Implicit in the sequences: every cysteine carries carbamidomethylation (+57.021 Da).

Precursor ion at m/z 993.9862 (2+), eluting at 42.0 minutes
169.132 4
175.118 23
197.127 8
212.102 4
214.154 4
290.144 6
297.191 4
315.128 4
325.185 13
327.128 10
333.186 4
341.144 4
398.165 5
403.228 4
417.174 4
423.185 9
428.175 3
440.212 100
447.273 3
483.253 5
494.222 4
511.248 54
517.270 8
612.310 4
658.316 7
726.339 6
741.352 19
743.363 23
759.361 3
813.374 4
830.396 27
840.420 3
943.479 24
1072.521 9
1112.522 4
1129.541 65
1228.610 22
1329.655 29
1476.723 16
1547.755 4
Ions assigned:
169.132 → a2+
175.118 → y1+
197.127 → b2+
290.144 → y2+
297.191 → a3+
315.128 → int(QDA)
325.185 → b3+
341.144 → int(PEN)
403.228 → y3+
423.185 → b4-NH3+
428.175 → int(SPEN)
440.212 → b4+
483.253 → a5+
494.222 → b5-NH3+
511.248 → b5+
517.270 → y4+
658.316 → b6+
726.339 → y6-NH3+
741.352 → b7-H2O+
743.363 → y6+
759.361 → b7+
813.374 → y7-NH3+
830.396 → y7+
840.420 → b8-H2O+
943.479 → y8+
1072.521 → y9+
1112.522 → y10-NH3+
1129.541 → y10+
1228.610 → y11+
1329.655 → y12+
1476.723 → y13+
1547.755 → y14+
Peptide matches:
1. (+26.02)-LGQDAFTVGEISPENIDR (85%)
PTMs: an acetaldehyde adduct on the N-terminus
Error: -5.8 ppm
Source protein: Ppx/GppA phosphatase (Fjoh_4534, A5FB83)
Location: 46-63
Taxon: Flavobacterium johnsoniae
Precursor neutral mass: 1985.958 Da

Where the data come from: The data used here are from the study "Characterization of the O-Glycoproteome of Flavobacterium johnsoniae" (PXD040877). Species: Flavobacterium johnsoniae UW101. Experimental condition: strain: UW101; material: soluble fraction; extract: SDS-PAGE gel bands, trypsin digest. Digested with trypsin. Data acquired on Orbitrap Fusion Lumos.